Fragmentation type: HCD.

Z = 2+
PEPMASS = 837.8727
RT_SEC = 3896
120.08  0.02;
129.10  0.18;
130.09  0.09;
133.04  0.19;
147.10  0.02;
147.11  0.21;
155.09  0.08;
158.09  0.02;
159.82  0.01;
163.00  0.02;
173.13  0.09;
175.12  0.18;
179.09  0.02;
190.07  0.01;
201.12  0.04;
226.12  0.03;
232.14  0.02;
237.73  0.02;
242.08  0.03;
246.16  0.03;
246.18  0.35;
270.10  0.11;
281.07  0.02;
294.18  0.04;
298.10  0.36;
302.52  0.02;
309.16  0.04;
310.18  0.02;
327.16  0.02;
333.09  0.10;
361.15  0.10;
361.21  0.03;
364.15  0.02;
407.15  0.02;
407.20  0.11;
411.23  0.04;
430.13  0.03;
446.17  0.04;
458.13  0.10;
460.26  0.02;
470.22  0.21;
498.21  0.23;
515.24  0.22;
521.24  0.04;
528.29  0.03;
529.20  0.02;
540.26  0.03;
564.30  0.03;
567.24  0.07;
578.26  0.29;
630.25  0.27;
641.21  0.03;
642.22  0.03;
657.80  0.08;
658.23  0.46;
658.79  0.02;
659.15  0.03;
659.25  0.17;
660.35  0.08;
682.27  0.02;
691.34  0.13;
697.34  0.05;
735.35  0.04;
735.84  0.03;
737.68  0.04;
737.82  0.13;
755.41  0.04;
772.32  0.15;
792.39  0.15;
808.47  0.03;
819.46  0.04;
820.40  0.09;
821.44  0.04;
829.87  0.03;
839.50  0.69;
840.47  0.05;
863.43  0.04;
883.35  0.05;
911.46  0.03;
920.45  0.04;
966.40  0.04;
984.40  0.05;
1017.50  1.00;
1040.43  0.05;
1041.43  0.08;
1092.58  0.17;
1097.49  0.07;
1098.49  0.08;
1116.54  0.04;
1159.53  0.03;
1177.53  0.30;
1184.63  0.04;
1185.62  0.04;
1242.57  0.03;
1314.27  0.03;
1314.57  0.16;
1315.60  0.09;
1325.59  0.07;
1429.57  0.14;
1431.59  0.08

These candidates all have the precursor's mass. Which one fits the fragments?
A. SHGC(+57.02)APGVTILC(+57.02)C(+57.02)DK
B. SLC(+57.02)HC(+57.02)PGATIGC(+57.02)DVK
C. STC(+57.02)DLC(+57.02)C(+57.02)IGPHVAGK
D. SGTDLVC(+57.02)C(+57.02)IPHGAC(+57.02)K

SLC(+57.02)HC(+57.02)PGATIGC(+57.02)DVK, listed as B.

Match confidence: 99%
Peaks accounted for:
1017.50 → y10
658.23 → b5
298.10 → internal C(+57.02)H
246.18 → y2
1177.53 → y11
578.26 → y5
630.25 → a5
498.21 → b4
470.22 → a4
147.11 → y1
133.04 → C(cam) immonium
129.10 → y1-H2O
1314.57 → y12
792.39 → y7
1429.57 → b13
737.82 → y13^2
691.34 → y6
270.10 → internal C(+57.02)H-CO
361.15 → b3
333.09 → internal GC(+57.02)D
458.13 → internal C(+57.02)HC(+57.02)
173.13 → a2
130.09 → y1-NH3
1098.49 → b10 M+1
657.80 → y12^2
1097.49 → b10
984.40 → b9
883.35 → b8
201.12 → b2
446.17 → internal IGC(+57.02)D
521.24 → y4
863.43 → y8
920.45 → y9
966.40 → b9-H2O
1159.53 → y11-H2O
226.12 → internal PGA
361.21 → y3
327.16 → internal PGAT